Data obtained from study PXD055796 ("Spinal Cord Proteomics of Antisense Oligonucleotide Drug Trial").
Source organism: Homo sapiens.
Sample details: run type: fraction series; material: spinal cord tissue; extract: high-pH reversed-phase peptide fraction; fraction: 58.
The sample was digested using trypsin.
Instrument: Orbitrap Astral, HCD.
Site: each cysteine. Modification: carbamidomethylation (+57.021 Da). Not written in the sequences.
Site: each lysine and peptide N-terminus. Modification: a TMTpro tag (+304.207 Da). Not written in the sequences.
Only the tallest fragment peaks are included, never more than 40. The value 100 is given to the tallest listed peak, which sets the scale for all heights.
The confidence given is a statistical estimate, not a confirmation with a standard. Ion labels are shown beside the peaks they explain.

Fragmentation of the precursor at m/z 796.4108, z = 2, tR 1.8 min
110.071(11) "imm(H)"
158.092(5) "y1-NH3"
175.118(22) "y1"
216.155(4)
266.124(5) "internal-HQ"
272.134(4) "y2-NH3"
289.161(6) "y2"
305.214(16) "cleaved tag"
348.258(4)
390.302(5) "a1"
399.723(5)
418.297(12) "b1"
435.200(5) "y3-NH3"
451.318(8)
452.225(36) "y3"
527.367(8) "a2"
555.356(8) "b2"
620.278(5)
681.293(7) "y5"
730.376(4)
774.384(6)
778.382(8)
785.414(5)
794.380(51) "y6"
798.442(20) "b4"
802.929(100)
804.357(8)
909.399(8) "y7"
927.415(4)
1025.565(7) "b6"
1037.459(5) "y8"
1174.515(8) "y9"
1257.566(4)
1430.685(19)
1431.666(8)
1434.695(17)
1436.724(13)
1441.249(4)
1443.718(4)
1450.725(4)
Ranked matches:
1) LHQDINDYNR (confident)
Modifications: only the fixed ones | Molecular formula: C62[13C]7H107N19[15N]2O22 | Mass error: -0.3 ppm | Cleavages seen: 9 of 9 | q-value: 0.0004 | Source protein: E3 ubiquitin-protein ligase RNF170 (RNF170, Q96K19) | Taxon: Homo sapiens | Precursor neutral mass: 1590.807 Da | Order not shown by the fragments: none